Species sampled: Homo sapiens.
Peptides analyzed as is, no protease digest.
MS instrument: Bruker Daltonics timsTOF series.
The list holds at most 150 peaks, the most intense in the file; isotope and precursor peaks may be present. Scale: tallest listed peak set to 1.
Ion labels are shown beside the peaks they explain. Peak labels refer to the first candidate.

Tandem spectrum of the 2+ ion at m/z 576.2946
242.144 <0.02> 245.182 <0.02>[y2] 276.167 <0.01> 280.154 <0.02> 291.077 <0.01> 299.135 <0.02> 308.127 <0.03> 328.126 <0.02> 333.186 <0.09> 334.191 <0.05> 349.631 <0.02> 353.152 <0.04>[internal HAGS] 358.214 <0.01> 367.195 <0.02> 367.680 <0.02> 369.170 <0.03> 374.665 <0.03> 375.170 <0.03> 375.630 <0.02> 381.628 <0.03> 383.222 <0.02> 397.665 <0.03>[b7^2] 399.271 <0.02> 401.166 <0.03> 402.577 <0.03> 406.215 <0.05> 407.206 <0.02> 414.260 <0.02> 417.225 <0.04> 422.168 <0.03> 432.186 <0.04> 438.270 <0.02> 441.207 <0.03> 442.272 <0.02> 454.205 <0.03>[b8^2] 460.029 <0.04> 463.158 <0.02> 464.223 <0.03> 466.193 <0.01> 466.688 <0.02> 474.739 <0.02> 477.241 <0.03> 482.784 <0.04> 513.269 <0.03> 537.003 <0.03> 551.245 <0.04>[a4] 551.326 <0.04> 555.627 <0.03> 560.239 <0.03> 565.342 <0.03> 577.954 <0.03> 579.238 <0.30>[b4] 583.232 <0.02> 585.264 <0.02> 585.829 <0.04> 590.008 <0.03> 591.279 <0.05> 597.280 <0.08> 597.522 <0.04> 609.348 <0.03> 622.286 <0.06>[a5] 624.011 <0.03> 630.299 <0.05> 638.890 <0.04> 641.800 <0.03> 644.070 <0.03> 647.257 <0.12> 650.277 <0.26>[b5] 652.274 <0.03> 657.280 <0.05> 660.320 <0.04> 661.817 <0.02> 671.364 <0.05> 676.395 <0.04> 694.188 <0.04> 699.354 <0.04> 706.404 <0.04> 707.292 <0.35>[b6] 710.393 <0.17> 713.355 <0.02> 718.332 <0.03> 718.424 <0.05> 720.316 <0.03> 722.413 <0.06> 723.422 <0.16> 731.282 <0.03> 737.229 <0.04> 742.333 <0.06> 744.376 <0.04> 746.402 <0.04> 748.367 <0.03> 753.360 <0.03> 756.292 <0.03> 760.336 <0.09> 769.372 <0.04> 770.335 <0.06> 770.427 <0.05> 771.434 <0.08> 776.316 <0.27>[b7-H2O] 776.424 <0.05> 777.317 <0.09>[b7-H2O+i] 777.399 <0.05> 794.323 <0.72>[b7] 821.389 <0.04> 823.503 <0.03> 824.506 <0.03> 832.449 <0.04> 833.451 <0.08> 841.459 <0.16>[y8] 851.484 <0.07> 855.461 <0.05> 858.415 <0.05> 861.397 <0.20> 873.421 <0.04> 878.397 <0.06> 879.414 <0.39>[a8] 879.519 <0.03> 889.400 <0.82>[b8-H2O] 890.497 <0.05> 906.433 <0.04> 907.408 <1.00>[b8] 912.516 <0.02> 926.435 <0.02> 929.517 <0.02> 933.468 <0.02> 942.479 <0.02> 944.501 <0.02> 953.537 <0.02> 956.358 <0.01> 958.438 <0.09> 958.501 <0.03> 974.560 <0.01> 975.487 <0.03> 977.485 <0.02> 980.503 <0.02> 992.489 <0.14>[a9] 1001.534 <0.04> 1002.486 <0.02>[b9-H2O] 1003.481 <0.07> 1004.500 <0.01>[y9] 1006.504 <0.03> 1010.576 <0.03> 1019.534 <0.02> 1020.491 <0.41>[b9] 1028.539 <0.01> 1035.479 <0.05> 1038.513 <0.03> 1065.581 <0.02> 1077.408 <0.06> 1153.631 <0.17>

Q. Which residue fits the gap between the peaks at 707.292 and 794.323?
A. They sit 87.031 apart, and that matches serine (S) (residue mass 87.032).

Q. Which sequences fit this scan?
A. {"FYMHAGSLLL": "99%"}

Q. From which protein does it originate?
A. RANBP2-like and GRIP domain-containing protein 1 (RGPD1, P0DJD0), residues 281 to 290; it is shared, with other genes numbering 4.

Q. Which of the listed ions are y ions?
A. y2, y8 and y9.

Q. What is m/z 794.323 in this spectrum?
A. m/z 794.323: b7, the first 7 residues (FYMHAGS), charge 1+.